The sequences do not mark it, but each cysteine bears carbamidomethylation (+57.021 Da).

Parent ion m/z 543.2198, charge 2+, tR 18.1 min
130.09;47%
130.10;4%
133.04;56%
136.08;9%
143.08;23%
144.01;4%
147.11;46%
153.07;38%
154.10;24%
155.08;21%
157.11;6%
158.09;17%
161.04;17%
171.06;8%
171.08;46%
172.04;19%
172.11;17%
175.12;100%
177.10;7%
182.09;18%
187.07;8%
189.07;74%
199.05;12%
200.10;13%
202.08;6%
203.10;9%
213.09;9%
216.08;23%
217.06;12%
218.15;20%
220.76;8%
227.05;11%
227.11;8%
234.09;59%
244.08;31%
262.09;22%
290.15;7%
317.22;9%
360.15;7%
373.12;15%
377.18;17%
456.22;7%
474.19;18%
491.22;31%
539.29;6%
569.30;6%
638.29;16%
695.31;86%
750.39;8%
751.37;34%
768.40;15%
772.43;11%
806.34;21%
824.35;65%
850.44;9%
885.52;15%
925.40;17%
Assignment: CTEGFNSDR (0.99)
PTMs: only the fixed ones; Chemical formula: C42H64N14O18S; Calculated mass: 1084.4244 Da; Explained intensity: 48%; Cleavages seen: 8 of 8; Precursor neutral mass: 1084.425 Da
Assigned peaks: {"175.12": "y1", "290.15": "y2", "377.18": "y3", "491.22": "y4", "638.29": "y5", "695.31": "y6", "824.35": "y7", "925.40": "y8", "262.09": "b2", "157.11": "y1-H2O", "158.09": "y1-NH3", "360.15": "y3-NH3", "474.19": "y4-NH3", "806.34": "y7-H2O", "244.08": "b2-H2O", "373.12": "b3-H2O", "133.04": "a1", "234.09": "a2", "187.07": "int(EG)", "202.08": "int(NS)"}

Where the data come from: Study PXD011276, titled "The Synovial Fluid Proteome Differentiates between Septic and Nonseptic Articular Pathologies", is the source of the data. The sample was obtained from Equus caballus. The sample: material: synovial fluid; health: osteochondrosis; extract: ProteoMiner low-abundance protein enrichment, on-bead tryptic digest. The proteins were cleaved with trypsin. The instrument used was Q Exactive.